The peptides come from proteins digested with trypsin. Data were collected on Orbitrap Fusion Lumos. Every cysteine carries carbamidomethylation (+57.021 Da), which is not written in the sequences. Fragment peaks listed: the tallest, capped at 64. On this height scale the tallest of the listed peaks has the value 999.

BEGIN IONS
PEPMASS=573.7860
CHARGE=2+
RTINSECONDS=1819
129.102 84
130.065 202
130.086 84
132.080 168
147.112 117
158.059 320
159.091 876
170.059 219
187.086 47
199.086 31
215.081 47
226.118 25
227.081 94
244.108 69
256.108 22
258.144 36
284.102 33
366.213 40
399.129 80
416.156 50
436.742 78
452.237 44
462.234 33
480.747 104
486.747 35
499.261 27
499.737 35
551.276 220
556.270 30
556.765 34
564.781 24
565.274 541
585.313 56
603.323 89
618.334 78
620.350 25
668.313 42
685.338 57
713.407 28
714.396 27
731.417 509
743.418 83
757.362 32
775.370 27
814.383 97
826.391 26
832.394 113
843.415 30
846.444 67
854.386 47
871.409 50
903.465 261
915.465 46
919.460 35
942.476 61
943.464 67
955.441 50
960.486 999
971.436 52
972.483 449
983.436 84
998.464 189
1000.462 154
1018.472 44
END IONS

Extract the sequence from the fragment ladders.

For precursor m/z 573.7860 and charge 2+: neutral mass 1145.557 Da.

The y ions, taken from the C-terminus, build up from water plus a proton (19.018):
y1 147.112: +128.094 = K
y3 462.234: +315.122 = a gap that could be E + W
y4 618.334: +156.100 = R
y5 731.417: +113.083 = L/I
y6 846.444: +115.027 = D
y7 903.465: +57.021 = G
y8 960.486: +57.021 = G
Step from the final y ion to the whole peptide (MH+): 186.08 = W

From a start of one proton (1.007), the b ions read from the N-terminal end:
b2 244.108: +243.101 = a gap that could be D + Q, or E + N, or G + W
b4 416.156: +172.048 = a gap that could be D + G
b6 685.338: +269.182 = a gap that could be L/I + R
b8 1000.462: +315.124 = a gap that could be E + W
From the last b ion up to MH+ less water: 128.09 = K

Result: WGGDLR(315.124 Da)K, incomplete where a mass is shown. I and L are not distinguished.

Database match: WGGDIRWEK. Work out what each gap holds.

The gap of 315.124 is WE, calculated 315.122.
The peptide's calculated mass is 1145.562 Da.

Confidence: 99%
Fragment ions: 147.112 y1, 462.234 y3, 618.334 y4, 731.417 y5, 366.213 y5++, 846.444 y6, 903.465 y7, 452.237 y7++, 960.486 y8, 480.747 y8++, 244.108 b2, 416.156 b4, 685.338 b6, 1000.462 b8, 129.102 y1-H2O, 130.086 y1-NH3, 258.144 y2-H2O, 713.407 y5-H2O, 714.396 y5-NH3, 942.476 y8-H2O, 943.464 y8-NH3, 668.313 b6-NH3, 854.386 b7-NH3, 983.436 b8-NH3, 564.781 prec-H2O++, 565.274 prec-NH3++, 585.313 internal-IRWE, 159.091 immonium W